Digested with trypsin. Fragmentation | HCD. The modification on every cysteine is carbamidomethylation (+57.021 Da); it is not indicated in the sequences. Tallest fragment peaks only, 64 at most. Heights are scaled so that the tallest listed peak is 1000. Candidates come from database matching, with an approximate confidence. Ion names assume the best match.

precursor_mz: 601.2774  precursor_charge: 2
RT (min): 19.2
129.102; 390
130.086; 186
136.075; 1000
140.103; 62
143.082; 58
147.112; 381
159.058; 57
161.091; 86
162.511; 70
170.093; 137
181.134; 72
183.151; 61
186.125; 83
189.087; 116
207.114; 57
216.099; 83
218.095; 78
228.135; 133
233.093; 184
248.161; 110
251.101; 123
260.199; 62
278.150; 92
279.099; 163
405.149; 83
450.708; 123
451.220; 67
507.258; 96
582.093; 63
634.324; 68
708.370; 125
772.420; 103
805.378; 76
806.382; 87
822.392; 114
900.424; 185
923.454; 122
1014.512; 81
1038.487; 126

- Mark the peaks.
  y1-H2O (129.10); y1-NH3 (130.09); Y immonium (136.08); y1 (147.11); int(TN) (216.10); int(NI) (228.14); a2 (251.10); y2 (260.20); b2 (279.10); y5-NH3 (634.32); y6 (708.37); y7-NH3 (805.38); y8 (923.45); y9 (1038.49)

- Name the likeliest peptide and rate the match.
  YDTNGNYNIK
Assignment confidence: near certain

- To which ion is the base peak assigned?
  The peak at m/z 136.075 is the ion Y immonium, which here means the immonium ion of tyrosine.

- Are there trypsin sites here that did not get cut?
  No missed sites.

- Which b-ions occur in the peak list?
  b2.